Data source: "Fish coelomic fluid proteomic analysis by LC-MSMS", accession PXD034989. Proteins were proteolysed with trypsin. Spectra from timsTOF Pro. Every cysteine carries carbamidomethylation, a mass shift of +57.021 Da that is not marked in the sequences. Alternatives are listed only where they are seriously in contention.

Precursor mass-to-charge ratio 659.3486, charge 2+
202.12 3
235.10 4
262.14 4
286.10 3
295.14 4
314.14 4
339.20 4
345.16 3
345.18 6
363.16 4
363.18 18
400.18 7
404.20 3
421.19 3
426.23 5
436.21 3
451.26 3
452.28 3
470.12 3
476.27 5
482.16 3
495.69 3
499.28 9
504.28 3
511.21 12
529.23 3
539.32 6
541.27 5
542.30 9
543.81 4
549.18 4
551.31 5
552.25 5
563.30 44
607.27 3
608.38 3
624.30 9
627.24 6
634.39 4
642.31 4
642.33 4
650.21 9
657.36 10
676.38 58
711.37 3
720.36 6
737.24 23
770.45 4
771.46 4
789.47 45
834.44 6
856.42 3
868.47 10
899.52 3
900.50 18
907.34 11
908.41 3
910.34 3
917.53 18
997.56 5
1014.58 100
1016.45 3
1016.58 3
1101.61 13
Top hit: ESSPQLLSITDK (prob. 99%)
Modifications: none
Monoisotopic mass: 1316.6824 Da
Cleavages seen: 9 of 11
Precursor neutral mass: 1316.683 Da
Fragment ions:
202.12 3 unknown
235.10 4 unknown
262.14 4 y2
286.10 3 b3-H2O
295.14 4 unknown
314.14 4 unknown
339.20 4 internal PQL
345.16 3 unknown
345.18 6 y3-H2O
363.16 4 unknown
363.18 18 y3
400.18 7 internal SSPQ
404.20 3 unknown
421.19 3 unknown
426.23 5 internal SPQL
436.21 3 unknown
451.26 3 unknown
452.28 3 internal PQLL
470.12 3 unknown
476.27 5 y4
482.16 3 unknown
495.69 3 unknown
499.28 9 y9-NH3^2
504.28 3 unknown
511.21 12 b5-H2O
529.23 3 b5
539.32 6 unknown
541.27 5 unknown
542.30 9 y10-H2O^2
543.81 4 unknown
549.18 4 unknown
551.31 5 y10^2
552.25 5 unknown
563.30 44 y5
607.27 3 unknown
608.38 3 unknown
624.30 9 b6-H2O
627.24 6 unknown
634.39 4 unknown
642.31 4 b6
642.33 4 unknown
650.21 9 unknown
657.36 10 unknown
676.38 58 y6
711.37 3 unknown
720.36 6 unknown
737.24 23 unknown
770.45 4 unknown
771.46 4 y7-H2O
789.47 45 y7
834.44 6 unknown
856.42 3 unknown
868.47 10 unknown
899.52 3 y8-H2O
900.50 18 y8-NH3
907.34 11 unknown
908.41 3 unknown
910.34 3 unknown
917.53 18 y8
997.56 5 y9-NH3
1014.58 100 y9
1016.45 3 unknown
1016.58 3 unknown
1101.61 13 y10